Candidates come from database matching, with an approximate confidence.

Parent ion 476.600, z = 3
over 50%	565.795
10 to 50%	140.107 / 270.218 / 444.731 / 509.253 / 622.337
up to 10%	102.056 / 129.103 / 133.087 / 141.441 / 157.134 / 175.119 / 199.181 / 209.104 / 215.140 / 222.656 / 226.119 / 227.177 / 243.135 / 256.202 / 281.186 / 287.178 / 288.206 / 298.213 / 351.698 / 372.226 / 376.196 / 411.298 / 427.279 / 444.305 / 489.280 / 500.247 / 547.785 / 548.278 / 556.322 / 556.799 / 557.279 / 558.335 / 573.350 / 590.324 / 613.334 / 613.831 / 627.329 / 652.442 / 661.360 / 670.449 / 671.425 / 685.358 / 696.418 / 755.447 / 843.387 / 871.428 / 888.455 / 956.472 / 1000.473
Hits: {"K[Propionyl]LLEGEEERLR": "80%", "[Propionyl]-KLLEGEEERLR": "10%"}
Too few site-determining ions to place the modification firmly.
Source protein: Prelamin-A/C (LMNA, P02545)
Neutral mass: 1426.778 Da
Peak assignments, taking the likeliest candidate:
imm. E 102.056
a1 157.134
y1 175.119
LL-CO internal 199.181
LE-CO internal 215.140
y3++ 222.656
LL internal 227.177
LE internal 243.135
a2 270.218
b2-NH3 281.186
y4++ 287.178
y2 288.206
b2 298.213
y5++ 351.698
b3 411.298
y3-NH3 427.279
y3 444.305
y7++ 444.731
y8-H2O++ 500.247
y8++ 509.253
y4-NH3 556.322
y9-NH3++ 557.279
y9++ 565.795
y4 573.350
y10-H2O++ 613.334
y10-H2O++ iso1 613.831
y10++ 622.337
y5-NH3 685.358
y7-NH3 871.428
y7 888.455
y8-NH3 1000.473

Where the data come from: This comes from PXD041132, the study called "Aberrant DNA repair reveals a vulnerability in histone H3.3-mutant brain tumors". organism=Homo sapiens. Recorded for this sample: strain: U2OS; material: cells (histone gel bands from total extract). The sample was digested using trypsin. Note that the data were acquired on Q Exactive HF with HCD fragmentation.